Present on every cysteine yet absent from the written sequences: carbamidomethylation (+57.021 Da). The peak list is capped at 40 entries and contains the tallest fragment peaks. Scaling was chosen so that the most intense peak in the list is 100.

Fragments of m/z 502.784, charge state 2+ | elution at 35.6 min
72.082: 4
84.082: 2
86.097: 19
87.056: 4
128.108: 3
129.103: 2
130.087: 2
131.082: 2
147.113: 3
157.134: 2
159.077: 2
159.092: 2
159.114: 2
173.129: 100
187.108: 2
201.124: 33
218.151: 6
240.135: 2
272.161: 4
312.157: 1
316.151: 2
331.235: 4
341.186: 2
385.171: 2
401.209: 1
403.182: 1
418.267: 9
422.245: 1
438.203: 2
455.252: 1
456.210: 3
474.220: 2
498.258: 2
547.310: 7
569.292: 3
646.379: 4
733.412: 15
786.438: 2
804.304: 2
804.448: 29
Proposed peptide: SLASVESLAK (0.99)
Modified residues: none; Molecular formula: C43H77N11O16; Calculated mass: 1003.5550 Da; Backbone bonds with an ion: 8 of 9; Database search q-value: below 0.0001; Protein match: DNA-directed RNA polymerases I, II, and III subunit RPABC1 (FUG_LOCUS462798, A0A2H3G3N8); Position in protein: 141-150; Neutral mass: 1003.553 Da; Order not shown by the fragments: S1-L2
Labelled peaks:
72.082: 4 = V immonium
84.082: 2 = K-NH3 immonium
86.097: 19 = L/I immonium
87.056: 4 = ?
128.108: 3 = ?
129.103: 2 = y1-H2O
130.087: 2 = y1-NH3
131.082: 2 = int(AS-CO)
147.113: 3 = y1
157.134: 2 = ?
159.077: 2 = int(AS)
159.092: 2 = ?
159.114: 2 = int(SV-CO)
173.129: 100 = a2
187.108: 2 = int(SV)
201.124: 33 = b2
218.151: 6 = y2
240.135: 2 = ?
272.161: 4 = b3
312.157: 1 = ?
316.151: 2 = int(SVE)
331.235: 4 = y3
341.186: 2 = b4-H2O
385.171: 2 = ?
401.209: 1 = ?
403.182: 1 = int(SVES)
418.267: 9 = y4
422.245: 1 = ?
438.203: 2 = ?
455.252: 1 = ?
456.210: 3 = ?
474.220: 2 = ?
498.258: 2 = ?
547.310: 7 = y5
569.292: 3 = b6-H2O
646.379: 4 = y6
733.412: 15 = y7
786.438: 2 = y8-H2O
804.304: 2 = ?
804.448: 29 = y8

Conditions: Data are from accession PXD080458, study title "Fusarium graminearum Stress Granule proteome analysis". organism=Fusarium graminearum. Sample details: extract: stress granule-enriched fraction. Enzyme: trypsin. Instrument = Q Exactive.